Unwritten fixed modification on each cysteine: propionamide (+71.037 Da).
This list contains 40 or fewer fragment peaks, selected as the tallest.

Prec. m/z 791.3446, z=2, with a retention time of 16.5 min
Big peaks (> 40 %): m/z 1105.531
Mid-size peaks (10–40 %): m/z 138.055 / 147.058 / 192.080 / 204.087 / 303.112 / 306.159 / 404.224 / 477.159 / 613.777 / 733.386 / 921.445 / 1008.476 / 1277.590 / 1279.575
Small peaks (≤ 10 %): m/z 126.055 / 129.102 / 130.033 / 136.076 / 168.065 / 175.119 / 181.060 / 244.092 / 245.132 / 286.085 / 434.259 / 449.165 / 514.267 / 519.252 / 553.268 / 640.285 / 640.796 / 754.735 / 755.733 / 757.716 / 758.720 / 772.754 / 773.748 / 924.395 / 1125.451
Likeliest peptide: CQCPSGMTLDATGR (99%)
PTMs: only the fixed ones; Intensity explained: 58%; Cleavages seen: 8 of 13; Protein match: Fibrillin-1 (FBN1, P35555); Residues: 935-948; Organism: Homo sapiens; Neutral mass: 1580.675 Da
Labelled peaks: 175.12 is y1 | 404.22 is y4 | 519.25 is y5 | 733.39 is y7 | 921.45 is y9 | 1008.48 is y10 | 1105.53 is y11 | 553.27 is y11++ | 1279.58 is y12 | 640.29 is y12++ | 303.11 is b2 | 477.16 is b3 | 286.09 is b2-NH3 | 147.06 is a1 | 449.17 is a3

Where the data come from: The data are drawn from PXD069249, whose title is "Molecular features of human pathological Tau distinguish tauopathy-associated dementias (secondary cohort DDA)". Sample: Homo sapiens. The sample: material: brain tissue, Brodmann area 39; extract: sarkosyl-insoluble fraction; clinical group: progressive supranuclear palsy. Proteins were subjected to digestion with trypsin. Mass spectrometer: Q Exactive HF. Fragmentation method: HCD.